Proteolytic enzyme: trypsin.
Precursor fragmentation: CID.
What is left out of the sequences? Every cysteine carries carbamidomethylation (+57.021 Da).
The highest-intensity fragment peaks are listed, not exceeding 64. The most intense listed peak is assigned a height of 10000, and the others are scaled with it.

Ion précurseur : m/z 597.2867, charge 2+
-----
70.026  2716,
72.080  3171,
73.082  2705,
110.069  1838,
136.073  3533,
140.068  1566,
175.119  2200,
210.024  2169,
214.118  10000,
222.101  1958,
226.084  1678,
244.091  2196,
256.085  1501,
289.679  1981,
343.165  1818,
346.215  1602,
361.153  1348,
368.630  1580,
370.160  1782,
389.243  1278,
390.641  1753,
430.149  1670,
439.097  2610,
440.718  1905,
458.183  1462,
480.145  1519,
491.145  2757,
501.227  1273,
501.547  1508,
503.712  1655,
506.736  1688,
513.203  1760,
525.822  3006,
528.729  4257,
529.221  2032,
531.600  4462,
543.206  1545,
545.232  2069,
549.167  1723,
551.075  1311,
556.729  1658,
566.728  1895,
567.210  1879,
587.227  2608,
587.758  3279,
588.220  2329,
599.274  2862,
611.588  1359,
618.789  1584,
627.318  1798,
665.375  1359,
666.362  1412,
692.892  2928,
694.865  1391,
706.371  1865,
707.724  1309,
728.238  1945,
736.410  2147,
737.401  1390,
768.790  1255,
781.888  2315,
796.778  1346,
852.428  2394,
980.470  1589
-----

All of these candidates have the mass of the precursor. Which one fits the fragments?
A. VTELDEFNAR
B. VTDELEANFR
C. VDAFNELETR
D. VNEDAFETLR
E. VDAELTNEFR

(D)

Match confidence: 90%
Peaks accounted for: 175.119 (y1); 736.410 (y6); 980.470 (y8); 214.118 (b2); 343.165 (b3); 458.183 (b4); 529.221 (b5); 501.227 (a5); 72.080 (imm V)